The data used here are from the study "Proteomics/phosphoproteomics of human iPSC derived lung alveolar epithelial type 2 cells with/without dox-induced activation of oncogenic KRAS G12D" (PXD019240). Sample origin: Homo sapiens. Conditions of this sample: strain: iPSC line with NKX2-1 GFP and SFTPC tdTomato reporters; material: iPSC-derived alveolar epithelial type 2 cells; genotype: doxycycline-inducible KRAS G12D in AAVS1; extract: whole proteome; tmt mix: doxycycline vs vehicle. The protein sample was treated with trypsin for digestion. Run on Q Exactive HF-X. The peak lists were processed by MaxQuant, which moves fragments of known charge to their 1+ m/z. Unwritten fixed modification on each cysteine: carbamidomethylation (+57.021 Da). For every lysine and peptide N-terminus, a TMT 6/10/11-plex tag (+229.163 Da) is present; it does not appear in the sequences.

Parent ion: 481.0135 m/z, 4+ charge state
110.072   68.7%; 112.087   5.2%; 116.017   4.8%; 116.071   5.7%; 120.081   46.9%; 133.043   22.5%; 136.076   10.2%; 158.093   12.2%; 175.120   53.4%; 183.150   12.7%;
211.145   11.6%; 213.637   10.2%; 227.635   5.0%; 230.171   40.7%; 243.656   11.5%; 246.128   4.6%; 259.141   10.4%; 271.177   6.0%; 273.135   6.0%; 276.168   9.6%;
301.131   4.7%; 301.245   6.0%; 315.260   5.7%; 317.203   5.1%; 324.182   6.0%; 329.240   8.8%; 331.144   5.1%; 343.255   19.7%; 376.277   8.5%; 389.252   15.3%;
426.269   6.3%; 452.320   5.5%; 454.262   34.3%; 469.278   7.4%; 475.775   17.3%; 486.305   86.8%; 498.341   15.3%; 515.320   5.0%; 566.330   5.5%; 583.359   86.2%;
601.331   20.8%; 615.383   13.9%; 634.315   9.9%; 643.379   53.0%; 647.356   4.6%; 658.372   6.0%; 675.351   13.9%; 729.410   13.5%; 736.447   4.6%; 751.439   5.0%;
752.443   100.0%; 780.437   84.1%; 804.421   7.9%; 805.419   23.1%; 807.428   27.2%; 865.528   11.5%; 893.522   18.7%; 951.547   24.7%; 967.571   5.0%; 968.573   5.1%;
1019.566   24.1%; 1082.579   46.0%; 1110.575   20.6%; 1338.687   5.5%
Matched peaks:
y1 175.120
y2 276.168
y3 389.252
y4 486.305
y4(2+) 243.656
y5 583.359
b1 343.255
b3 643.379
b4 780.437
b5 893.522
b6(2+) 475.775
b7 1110.575
b9 1338.687
y1-NH3 158.093
y2-NH3 259.141
y4-NH3 469.278
y5-NH3 566.330
a1 315.260
a2 452.320
a3 615.383
a4 752.443
a5 865.528
a7 1082.579
internal-PL-CO 183.150
internal-PL 211.145
internal-HY-CO 273.135
internal-HY 301.131
internal-LGC 331.144
imm. H 110.072
imm. R-NH3 112.087
imm. C(cam) 133.043
imm. Y 136.076
whole tag 230.171
Possible identities:
  LHYHLGCLDPPLTR, 99%
Mods: only the fixed ones
Monoisotopic mass: 1920.0243 Da
Explained intensity: 70%
Bond coverage: 11 of 13
From protein: PHD finger protein 14 (PHF14, O94880)
Position in protein: 748-761
Stretches of unproven order: H2-Y3, L8-D9